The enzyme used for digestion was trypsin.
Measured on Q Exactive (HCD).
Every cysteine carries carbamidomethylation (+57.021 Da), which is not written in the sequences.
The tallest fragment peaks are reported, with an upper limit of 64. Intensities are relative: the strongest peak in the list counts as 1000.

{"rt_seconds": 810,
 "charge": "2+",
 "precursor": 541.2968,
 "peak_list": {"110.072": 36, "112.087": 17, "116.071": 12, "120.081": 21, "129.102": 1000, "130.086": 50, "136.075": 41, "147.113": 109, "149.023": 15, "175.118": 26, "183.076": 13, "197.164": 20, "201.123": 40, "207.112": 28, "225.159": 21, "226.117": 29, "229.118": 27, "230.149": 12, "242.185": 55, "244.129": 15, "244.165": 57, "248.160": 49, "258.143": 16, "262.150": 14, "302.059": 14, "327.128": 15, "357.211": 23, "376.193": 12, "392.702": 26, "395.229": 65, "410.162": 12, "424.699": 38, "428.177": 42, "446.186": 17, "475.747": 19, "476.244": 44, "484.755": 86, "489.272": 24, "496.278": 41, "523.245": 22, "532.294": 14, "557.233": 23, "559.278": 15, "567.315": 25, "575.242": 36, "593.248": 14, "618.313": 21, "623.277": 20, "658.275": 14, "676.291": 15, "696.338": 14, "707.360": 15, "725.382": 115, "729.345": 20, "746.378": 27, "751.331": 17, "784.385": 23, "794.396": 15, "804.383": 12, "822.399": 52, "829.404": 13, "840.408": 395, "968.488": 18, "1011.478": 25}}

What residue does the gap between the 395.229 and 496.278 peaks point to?
With a residue mass of 101.048, threonine (T) matches the gap of 101.049.

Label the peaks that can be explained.
147.113 y1
248.160 y2
395.229 y3
496.278 y4
567.315 y5
725.382 y7
840.408 y8
484.755 y9 2+
242.185 b2
357.211 b3
258.143 b5 2+
129.102 y1-H2O
130.086 y1-NH3
230.149 y2-H2O
707.360 y7-H2O
822.399 y8-H2O
475.747 y9-H2O 2+
476.244 y9-NH3 2+
225.159 b2-NH3
532.294 precursor-H2O 2+
120.081 immonium F

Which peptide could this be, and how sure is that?
LKN(deam)GTATFTK
Match probability: 99%
Other candidates: none found